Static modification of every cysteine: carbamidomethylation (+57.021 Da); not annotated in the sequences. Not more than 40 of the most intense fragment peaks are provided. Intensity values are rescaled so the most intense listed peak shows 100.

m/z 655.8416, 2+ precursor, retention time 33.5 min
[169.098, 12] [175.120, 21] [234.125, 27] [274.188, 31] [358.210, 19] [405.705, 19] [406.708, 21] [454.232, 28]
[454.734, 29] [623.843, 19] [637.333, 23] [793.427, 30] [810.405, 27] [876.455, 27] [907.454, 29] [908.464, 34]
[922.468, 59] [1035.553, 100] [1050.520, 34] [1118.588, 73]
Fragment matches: 1035.553 = y9+, 1118.588 = y10-CH4SO+, 922.468 = y8+, 908.464 = b8+, 274.188 = y2+, 793.427 = y7+, 454.734 = b8++, 637.333 = y5+, 175.120 = y1+, 623.843 = parent-CH4SO++
Sequences that fit: {"KM[+15.9949]IEGVAYEVR": 0.99}
PTMs: oxidation on M2; Theoretical neutral mass: 1309.6700 Da; Matched intensity: 63%; Cleavages seen: 7 of 10; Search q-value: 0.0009; Taxon: Mus musculus; Measured neutral mass: 1309.669 Da; Residues the ladder does not order: K1-M2, G5-V6, A7-Y8

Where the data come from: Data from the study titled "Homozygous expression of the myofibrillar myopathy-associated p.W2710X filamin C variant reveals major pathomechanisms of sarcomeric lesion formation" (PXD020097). Sample from Mus musculus. Sample conditions: material: soleus muscle fiber sarcoplasm, laser-microdissected; extract: tryptic digest. Peptides were generated by digestion with trypsin. The measurements were made on Q Exactive.